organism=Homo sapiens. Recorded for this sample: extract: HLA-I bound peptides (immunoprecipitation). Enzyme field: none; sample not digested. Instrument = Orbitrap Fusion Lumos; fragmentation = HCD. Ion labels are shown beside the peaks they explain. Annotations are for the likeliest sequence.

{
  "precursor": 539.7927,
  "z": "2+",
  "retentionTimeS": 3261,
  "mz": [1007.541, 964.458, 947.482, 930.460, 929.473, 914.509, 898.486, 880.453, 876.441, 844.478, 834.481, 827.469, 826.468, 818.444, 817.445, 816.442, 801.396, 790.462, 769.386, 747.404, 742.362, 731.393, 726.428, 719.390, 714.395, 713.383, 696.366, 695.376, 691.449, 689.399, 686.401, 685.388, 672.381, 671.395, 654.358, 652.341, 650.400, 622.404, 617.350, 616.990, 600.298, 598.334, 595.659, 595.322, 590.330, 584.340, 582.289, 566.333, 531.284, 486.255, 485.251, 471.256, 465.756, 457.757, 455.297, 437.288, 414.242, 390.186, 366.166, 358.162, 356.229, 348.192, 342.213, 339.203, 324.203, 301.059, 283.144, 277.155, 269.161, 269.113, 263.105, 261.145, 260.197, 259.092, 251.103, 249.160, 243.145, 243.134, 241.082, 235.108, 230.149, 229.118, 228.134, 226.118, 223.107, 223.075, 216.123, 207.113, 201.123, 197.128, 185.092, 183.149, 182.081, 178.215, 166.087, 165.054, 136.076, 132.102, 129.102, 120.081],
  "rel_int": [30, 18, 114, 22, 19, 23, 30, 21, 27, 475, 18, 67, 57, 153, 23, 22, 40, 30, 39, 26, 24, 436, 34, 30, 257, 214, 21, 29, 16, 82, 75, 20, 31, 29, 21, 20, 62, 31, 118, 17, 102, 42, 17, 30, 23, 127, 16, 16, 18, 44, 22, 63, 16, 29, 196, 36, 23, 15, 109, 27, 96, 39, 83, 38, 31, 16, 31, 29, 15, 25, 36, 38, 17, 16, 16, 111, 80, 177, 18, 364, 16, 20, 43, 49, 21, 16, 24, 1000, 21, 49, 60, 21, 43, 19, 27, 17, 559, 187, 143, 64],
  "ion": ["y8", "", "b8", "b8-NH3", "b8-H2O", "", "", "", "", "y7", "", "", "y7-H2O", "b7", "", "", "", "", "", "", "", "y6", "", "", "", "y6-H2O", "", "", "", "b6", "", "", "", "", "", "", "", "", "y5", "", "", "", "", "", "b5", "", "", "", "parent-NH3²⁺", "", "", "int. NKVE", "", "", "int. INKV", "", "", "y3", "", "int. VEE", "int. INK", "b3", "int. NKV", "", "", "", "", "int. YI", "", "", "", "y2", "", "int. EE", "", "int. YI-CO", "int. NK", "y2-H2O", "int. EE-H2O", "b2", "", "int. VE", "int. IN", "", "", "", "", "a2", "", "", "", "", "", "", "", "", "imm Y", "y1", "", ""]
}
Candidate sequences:
1) AYINKVEEL (very high)
PTMs: none; Elemental formula: C49H79N11O16; Theoretical neutral mass: 1077.5706 Da; Precursor mass error: +0.2 ppm; Protein: Acyl-CoA-binding protein (DBI, P07108); Position in protein: 73-81; Residues whose order the peaks leave open: none
Probable co-eluting peptide: LSDIGSGIRY (2+), giving y1 182.081, b2 201.123, b5 486.255, y5 595.322, y6 652.341, y8 880.453